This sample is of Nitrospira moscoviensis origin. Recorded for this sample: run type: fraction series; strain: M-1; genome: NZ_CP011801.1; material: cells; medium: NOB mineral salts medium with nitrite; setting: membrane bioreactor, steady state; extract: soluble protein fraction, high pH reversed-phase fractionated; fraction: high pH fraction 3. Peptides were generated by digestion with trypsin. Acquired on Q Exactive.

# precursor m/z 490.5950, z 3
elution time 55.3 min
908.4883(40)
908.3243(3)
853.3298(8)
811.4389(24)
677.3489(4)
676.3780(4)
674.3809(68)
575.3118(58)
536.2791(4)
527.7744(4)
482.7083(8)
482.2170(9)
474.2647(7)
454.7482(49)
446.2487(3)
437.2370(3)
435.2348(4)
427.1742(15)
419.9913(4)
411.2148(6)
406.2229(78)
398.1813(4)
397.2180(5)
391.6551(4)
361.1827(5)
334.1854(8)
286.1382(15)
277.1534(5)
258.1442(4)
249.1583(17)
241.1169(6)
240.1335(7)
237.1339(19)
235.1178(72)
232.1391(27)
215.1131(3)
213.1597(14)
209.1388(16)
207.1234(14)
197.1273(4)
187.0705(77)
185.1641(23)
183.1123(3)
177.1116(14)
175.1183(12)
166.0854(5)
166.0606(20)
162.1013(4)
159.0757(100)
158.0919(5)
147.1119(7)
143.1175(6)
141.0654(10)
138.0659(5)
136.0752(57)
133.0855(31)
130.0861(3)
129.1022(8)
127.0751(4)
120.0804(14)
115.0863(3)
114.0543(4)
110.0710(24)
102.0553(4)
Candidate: DAVLYPHVTLEGR, probability 0.99
Modified residues: none | Elemental formula: C66H104N18O20 | Calculated monoisotopic mass: 1468.7674 Da | Bonds covered: 11 of 12 | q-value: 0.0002 | Protein's organism: Nitrospira moscoviensis | Stretches of unproven order: D1-A2
Ions assigned: E immonium (102.0553), H immonium (110.0710), Y immonium (136.0752), y1-NH3 (158.0919), a2 (159.0757), y1 (175.1183), int VL-CO (185.1641), b2 (187.0705), int PH-CO (207.1234), int HV-CO (209.1388), int VL (213.1597), y2-NH3 (215.1131), y2 (232.1391), int PH (235.1178), int HV (237.1339), int LY-CO (249.1583), a3 (258.1442), int LY (277.1534), b3 (286.1382), int PHV (334.1854), y3 (361.1827), y7-H2O++ (397.2180), int YPH (398.1813), y7++ (406.2229), int PHVT (435.2348), y8++ (454.7482), y4 (474.2647), y9++ (536.2791), y5 (575.3118), y6 (674.3809), y7 (811.4389), y8 (908.4883)